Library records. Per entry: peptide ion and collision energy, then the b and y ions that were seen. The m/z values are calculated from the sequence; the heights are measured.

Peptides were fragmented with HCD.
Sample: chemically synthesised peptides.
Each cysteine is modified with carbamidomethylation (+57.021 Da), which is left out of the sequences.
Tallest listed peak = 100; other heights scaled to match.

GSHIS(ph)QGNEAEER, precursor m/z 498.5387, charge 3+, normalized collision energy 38
145.061  4 <b2>
175.119  80 <y1>
282.120  41 <b3>
304.162  76 <y2>
317.146  4 <y5++>
374.167  7 <y6++>
395.204  15 <b4>
433.204  100 <y3>
504.241  88 <y4>
633.284  50 <y5>
747.327  17 <y6>
804.348  6 <y7>

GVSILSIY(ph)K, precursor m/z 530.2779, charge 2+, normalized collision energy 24
147.113  1 <y1>
157.097  30 <b2>
244.129  22 <b3>
352.175  3 <y5++>
357.213  14 <b4>
390.142  11 <y2>
408.717  2 <y6++>
452.233  15 <y7++>
470.297  7 <b5>
503.227  14 <y3>
557.329  2 <b6>
590.259  78 <y4>
703.343  100 <y5>
816.427  19 <y6>
903.459  72 <y7>

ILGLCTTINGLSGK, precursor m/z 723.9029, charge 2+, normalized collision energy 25
147.113  3 <y1>
204.134  6 <y2>
227.175  43 <b2>
284.197  55 <b3>
291.166  20 <y3>
397.281  16 <b4>
404.250  2 <y4>
461.272  10 <y5>
525.766  19 <y10++>
557.312  8 <b5>
575.315  23 <y6>
582.308  6 <y11++>
610.819  14 <y12++>
658.359  3 <b6>
667.361  38 <y13++>
688.399  18 <y7>
759.407  3 <b7>
789.446  25 <y8>
872.491  3 <b8>
890.494  51 <y9>
986.534  2 <b9>
1043.555  3 <b10>
1050.525  94 <y10>
1156.639  2 <b11>
1163.609  9 <y11>
1220.630  100 <y12>
1333.714  4 <y13>

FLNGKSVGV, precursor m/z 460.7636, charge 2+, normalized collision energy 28
118.086  6 <y1>
175.108  12 <y2>
261.160  27 <b2>
375.203  4 <b3>
489.303  5 <y5>
546.325  21 <y6>
560.319  1 <b5>
647.351  2 <b6>
660.367  100 <y7>
746.420  4 <b7>
773.452  17 <y8>
803.441  3 <b8>

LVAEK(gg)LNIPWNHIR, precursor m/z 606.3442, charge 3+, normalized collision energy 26
175.119  4 <y1>
213.160  29 <b2>
284.197  3 <b3>
288.203  2 <y2>
411.722  28 <y6++>
413.239  2 <b4>
425.262  3 <y3>
441.756  2 <b7++>
468.264  3 <y7++>
498.298  2 <b8++>
525.286  1 <y8++>
539.305  4 <y4>
581.828  5 <y9++>
655.377  2 <b5>
702.897  12 <y10++>
725.384  5 <y5>
765.415  7 <b12++>
767.418  13 <y11++>
802.936  100 <y12++>
822.437  58 <y6>
852.471  11 <y13++>
882.504  9 <b7>
935.521  4 <y7>
995.588  6 <b8>
1049.564  5 <y8>
1162.648  3 <y9>

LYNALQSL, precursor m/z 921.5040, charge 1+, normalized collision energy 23
347.193  40 <y3>
391.198  15 <b3>
460.277  15 <y4>
462.235  91 <b4>
575.319  100 <b5>
645.357  24 <y6>
703.377  98 <b6>
790.409  63 <b7>

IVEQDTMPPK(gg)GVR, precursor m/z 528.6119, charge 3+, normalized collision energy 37
175.119  15 <y1>
213.160  13 <b2>
331.209  9 <y3>
335.703  17 <y5++>
342.202  2 <b3>
384.230  45 <y6++>
500.274  7 <y8++>
573.347  7 <y4>
585.288  4 <b5>
670.399  57 <y5>
686.336  3 <b6>
767.452  100 <y6>
898.493  11 <y7>
999.540  9 <y8>
1114.567  9 <y9>

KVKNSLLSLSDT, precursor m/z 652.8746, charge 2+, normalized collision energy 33
120.066  83 <y1>
228.171  30 <b2>
235.092  100 <y2>
322.124  52 <y3>
335.716  6 <b6++>
356.266  19 <b3>
392.258  11 <b7++>
435.209  17 <y4>
435.774  36 <b8++>
470.309  14 <b4>
492.316  17 <b9++>
522.241  12 <y5>
535.832  19 <b10++>
557.341  19 <b5>
593.346  63 <b11++>
670.425  44 <b6>
783.509  95 <b7>
870.541  78 <b8>
983.625  50 <b9>
1070.657  19 <b10>
1077.579  9 <y10>
1176.647  3 <y11>
1185.684  6 <b11>

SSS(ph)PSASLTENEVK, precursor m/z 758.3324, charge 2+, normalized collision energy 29
147.113  24 <y1>
175.071  18 <b2>
246.181  19 <y2>
342.070  19 <b3>
489.267  18 <y4>
587.801  72 <y11++>
618.309  17 <y5>
719.357  54 <y6>
832.441  42 <y7>
919.473  100 <y8>
990.510  64 <y9>
1077.542  25 <y10>
1174.595  66 <y11>

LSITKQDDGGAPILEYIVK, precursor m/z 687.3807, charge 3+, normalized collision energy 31
147.113  12 <y1>
201.123  18 <b2>
246.181  13 <y2>
314.207  1 <b3>
359.265  6 <y3>
415.255  7 <b4>
487.800  100 <y8++>
508.256  5 <b10++>
522.329  17 <y4>
543.775  3 <b11++>
592.301  1 <b12++>
651.371  20 <y5>
671.409  4 <b6>
764.455  78 <y6>
786.436  3 <b7>
823.443  5 <y15++>
873.967  7 <y16++>
877.539  26 <y7>
901.463  3 <b8>
907.980  3 <b17++>
930.509  4 <y17++>
958.484  4 <b9>
974.025  6 <y18++>
974.592  78 <y8>
1015.505  15 <b10>
1045.629  1 <y9>
1086.543  25 <b11>
1159.672  3 <y11>

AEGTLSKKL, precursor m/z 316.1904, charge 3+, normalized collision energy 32
132.102  19 <y1>
201.087  18 <b2>
238.166  2 <y4++>
258.108  2 <b3>
260.197  100 <y2>
294.708  11 <y5++>
345.231  9 <y6++>
373.742  5 <y7++>
388.292  24 <y3>
475.324  70 <y4>
588.408  25 <y5>
689.456  3 <y6>
746.477  4 <y7>

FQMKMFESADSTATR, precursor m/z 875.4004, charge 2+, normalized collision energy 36
175.119  33 <y1>
276.134  100 <b2>
276.167  17 <y2>
347.204  4 <y3>
407.175  10 <b3>
535.283  77 <y5>
650.310  5 <y6>
666.310  11 <b5>
672.317  5 <y12++>
721.348  13 <y7>
808.380  46 <y8>
937.422  43 <y9>
1084.491  85 <y10>
1215.531  85 <y11>
1343.626  24 <y12>
1474.667  24 <y13>